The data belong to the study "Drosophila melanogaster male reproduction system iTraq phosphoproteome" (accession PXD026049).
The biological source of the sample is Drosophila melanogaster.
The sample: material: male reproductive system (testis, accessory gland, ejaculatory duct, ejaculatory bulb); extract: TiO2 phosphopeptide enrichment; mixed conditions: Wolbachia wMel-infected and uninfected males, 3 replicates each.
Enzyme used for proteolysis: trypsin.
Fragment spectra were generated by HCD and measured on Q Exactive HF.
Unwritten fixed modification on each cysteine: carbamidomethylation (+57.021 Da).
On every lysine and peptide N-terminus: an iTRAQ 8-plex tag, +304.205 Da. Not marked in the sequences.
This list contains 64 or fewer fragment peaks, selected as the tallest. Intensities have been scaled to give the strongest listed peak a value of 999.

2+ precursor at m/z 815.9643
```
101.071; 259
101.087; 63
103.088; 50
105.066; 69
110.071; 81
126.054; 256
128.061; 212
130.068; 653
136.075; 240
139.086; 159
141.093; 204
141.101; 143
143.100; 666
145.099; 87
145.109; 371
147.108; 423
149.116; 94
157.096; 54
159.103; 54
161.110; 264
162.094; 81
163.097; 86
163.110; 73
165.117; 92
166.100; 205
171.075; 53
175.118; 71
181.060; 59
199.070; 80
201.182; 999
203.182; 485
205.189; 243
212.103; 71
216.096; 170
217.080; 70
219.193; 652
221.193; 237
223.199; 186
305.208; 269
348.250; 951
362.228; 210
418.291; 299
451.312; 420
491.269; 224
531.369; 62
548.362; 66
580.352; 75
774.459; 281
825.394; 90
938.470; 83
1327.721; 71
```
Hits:
- GEYGNLIEK - 90%
Formula: C59[13C]14H119N17[15N]2O22
Calculated mass: 1629.9187 Da
Error: -2.9 ppm
Intensity explained: 14%
Backbone bonds with an ion: 6 of 8
Source protein: Heat shock protein 60A (Hsp60A, O02649)
Protein's organism: Drosophila melanogaster
Measured neutral mass: 1629.914 Da
Ion assignments:
mz,ion
451.312,y1+
305.208,cleaved tag
136.075,Imm-Y
491.269,b2+
362.228,b1+
825.394,b5+
938.470,b6+
580.352,y2+